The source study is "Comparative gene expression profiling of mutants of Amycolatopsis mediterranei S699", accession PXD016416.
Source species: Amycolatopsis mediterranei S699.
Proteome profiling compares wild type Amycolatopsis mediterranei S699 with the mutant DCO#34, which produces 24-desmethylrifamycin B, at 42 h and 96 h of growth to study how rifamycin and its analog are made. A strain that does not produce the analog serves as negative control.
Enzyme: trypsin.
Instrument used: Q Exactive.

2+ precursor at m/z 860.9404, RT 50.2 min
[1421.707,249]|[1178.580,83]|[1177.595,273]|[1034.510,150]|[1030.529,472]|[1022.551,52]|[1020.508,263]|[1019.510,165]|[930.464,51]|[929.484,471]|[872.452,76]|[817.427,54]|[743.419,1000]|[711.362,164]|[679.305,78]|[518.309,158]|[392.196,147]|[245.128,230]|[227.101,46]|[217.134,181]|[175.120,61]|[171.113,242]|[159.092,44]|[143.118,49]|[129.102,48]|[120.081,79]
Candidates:
#1 VAEPFFTGEPGAPVFR (0.99)
PTMs: none; Precursor error: +2.4 ppm; Intensity explained: 81%; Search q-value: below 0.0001; Species: Amycolatopsis mediterranei; Order taken from the database: V1-A2, P4-F5, P10-A12, P13-F15
Peak assignments: 175.120 (y1) | 518.309 (y4) | 743.419 (y7) | 872.452 (y8) | 929.484 (y9) | 1030.529 (y10) | 1177.595 (y11) | 1421.707 (y13) | 711.362 (y13^2) | 171.113 (b2) | 143.118 (a2) | 217.134 (PF-CO internal) | 227.101 (EP internal) | 245.128 (PF internal) | 392.196 (PFF internal) | 679.305 (PFFTGE internal) | 120.081 (Imm-F)